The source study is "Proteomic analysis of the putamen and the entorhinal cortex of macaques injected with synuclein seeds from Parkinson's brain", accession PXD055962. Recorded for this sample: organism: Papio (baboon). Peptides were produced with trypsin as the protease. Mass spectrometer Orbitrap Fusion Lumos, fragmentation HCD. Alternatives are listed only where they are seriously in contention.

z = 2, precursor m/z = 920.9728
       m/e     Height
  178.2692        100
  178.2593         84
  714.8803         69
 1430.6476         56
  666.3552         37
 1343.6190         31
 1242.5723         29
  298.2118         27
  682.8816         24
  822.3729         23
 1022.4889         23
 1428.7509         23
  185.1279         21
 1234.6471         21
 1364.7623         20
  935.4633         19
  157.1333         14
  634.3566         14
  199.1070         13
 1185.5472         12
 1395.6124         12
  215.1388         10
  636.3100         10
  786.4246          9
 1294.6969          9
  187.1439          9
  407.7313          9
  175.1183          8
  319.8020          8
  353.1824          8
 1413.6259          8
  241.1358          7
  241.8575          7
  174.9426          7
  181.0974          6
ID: ALLISTGYSLGEAEFNR [confident, 99%]
Mods: none
Share of listed intensity explained: 36%
From protein: Actinin alpha 4 (ACTN4, A0A0A0MU58)
Peak assignments: 175.12 y1+ | 636.31 y5+ | 822.37 y7+ | 935.46 y8+ | 1022.49 y9+ | 1185.55 y10+ | 1242.57 y11+ | 1343.62 y12+ | 1430.65 y13+ | 185.13 b2+ | 298.21 b3+ | 1413.63 y13-NH3+ | 157.13 a2+